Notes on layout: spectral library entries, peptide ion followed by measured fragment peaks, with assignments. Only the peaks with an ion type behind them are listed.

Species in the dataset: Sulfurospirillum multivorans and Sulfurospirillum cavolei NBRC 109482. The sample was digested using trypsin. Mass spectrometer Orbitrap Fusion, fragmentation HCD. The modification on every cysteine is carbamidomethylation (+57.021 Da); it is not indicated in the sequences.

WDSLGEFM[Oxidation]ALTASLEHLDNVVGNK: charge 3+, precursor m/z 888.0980
120.081/379 = imm. F
129.102/513 = y1-18
130.086/216 = y1-17
147.113/434 = y1
159.092/999 = imm. W
187.071/257 = int. GE
302.113/482 = b2
318.177/402 = y3
371.135/347 = b3-18
389.146/581 = b3
417.246/290 = y4
745.384/224 = y7
840.951/196 = y16^2
914.469/303 = y17^2
988.003/361 = y18^2
995.528/307 = y9
1049.037/298 = y20-64^2
1081.034/440 = y20^2
1081.535/651 = y20^2 M+1
1137.576/211 = y21^2
1324.688/304 = y12
1496.768/291 = y14
Posterior probability: 0.99

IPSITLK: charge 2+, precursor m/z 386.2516
129.102/300 = y1-18
130.086/197 = y1-17
147.113/395 = y1
157.097/124 = int. PS-28
167.082/94 = int. PS-18
173.129/61 = int. SI-28
183.149/103 = a2
185.092/277 = int. PS
187.144/66 = int. IT-28
197.129/33 = int. IT-18
201.124/81 = int. SI
211.144/64 = b2
215.139/79 = int. IT
242.187/40 = y2-18
260.197/223 = y2
270.181/39 = a3
280.166/225 = b3-18
284.161/137 = int. SIT-18
298.176/192 = b3
302.171/183 = int. SIT
329.710/999 = y6^2
361.245/462 = y3
399.224/362 = int. PSIT
415.256/33 = int. SITL
474.329/239 = y4
484.314/116 = a5
494.298/177 = b5-18
512.309/106 = b5
543.351/60 = y5-18
561.362/959 = y5
640.404/83 = y6-18
658.415/983 = y6
Posterior probability: 0.99